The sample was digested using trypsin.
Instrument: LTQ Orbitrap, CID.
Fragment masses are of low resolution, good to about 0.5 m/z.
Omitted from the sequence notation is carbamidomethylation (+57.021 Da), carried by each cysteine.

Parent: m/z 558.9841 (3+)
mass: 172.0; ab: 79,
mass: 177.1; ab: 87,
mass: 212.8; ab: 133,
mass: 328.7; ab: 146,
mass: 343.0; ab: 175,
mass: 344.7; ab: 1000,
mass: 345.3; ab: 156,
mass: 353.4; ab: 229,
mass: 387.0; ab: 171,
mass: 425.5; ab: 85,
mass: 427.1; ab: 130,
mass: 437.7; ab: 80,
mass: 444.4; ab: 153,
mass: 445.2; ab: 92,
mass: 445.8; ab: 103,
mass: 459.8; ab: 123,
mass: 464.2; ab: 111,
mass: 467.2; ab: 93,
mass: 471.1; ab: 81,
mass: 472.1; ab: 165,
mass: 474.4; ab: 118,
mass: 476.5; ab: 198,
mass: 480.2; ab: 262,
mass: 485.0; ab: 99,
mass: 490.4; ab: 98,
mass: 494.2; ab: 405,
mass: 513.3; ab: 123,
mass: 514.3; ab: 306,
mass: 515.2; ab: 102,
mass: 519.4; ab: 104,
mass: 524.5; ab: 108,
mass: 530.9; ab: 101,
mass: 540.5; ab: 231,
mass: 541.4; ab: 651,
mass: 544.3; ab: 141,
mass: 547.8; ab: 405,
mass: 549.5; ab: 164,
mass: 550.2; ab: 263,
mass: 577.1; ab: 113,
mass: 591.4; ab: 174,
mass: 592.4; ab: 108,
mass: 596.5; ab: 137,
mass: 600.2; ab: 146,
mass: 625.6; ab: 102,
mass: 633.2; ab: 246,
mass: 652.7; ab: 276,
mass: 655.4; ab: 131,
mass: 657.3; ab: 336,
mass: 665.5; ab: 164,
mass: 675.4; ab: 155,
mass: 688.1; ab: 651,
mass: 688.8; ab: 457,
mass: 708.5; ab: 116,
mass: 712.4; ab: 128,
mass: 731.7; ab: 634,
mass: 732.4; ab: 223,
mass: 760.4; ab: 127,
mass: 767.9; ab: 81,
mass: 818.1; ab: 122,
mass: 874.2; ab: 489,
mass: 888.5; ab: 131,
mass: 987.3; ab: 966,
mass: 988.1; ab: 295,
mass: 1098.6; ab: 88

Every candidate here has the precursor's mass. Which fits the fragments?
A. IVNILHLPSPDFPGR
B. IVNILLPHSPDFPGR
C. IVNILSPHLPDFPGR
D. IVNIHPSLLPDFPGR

IVNIHPSLLPDFPGR, labeled D. Matching the b and y ions to the spectrum gives 11 for A, 10 for B, 12 for C and 15 for D.

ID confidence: 99%
Peak identities: 476.5 [y(4)] | 591.4 [y(5)] | 688.1 [y(6)] | 344.7 [y(6)++] | 1098.6 [y(10)] | 550.2 [y(10)++] | 731.7 [y(13)++] | 437.7 [b(8)++] | 494.2 [b(9)++]